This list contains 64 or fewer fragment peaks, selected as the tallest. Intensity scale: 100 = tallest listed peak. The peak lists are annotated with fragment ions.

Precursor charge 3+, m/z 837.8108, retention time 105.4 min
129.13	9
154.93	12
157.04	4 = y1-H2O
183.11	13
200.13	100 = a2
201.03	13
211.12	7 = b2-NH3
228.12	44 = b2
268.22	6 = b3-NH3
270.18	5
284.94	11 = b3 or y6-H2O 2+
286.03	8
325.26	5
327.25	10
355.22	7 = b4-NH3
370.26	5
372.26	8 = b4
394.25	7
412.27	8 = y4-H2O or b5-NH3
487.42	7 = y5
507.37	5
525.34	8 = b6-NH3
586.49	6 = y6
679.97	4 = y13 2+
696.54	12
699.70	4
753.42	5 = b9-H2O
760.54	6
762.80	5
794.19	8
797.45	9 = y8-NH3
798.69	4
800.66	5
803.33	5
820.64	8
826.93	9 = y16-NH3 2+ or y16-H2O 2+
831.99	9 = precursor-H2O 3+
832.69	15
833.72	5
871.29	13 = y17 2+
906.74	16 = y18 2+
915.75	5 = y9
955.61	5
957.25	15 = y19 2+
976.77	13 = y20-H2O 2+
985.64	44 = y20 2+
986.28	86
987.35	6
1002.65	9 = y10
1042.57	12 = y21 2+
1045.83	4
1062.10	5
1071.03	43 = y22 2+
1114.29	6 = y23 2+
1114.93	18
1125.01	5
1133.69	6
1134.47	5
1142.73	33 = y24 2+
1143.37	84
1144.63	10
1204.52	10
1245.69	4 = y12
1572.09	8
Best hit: NLGSGLGTAAVIVLDKSTDIVGAIAR [high]
Modified residues: none
Chemical formula: C109H191N31O36
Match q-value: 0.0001
From protein: NADH-quinone oxidoreductase subunit F (nuoF, A0AAX3WMA2)
Location: 310-335
Species: Methylorubrum extorquens
Measured neutral mass: 2510.411 Da
Residues whose order the peaks leave open: N1-L2, A10-V13, D15-K16, T18-I20, G22-R26

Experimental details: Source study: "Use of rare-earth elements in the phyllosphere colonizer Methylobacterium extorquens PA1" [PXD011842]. The biological source of the sample is Methylorubrum extorquens PA1. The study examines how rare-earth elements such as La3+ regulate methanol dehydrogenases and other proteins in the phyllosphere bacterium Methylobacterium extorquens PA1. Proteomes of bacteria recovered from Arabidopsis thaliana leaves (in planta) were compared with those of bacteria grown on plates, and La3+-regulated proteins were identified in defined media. The sample: strain: PA1; material: bacterial cells. Proteolysis: trypsin. These are HCD spectra acquired on Orbitrap Fusion. Fragments were measured at unit resolution, so match them within 0.5 m/z.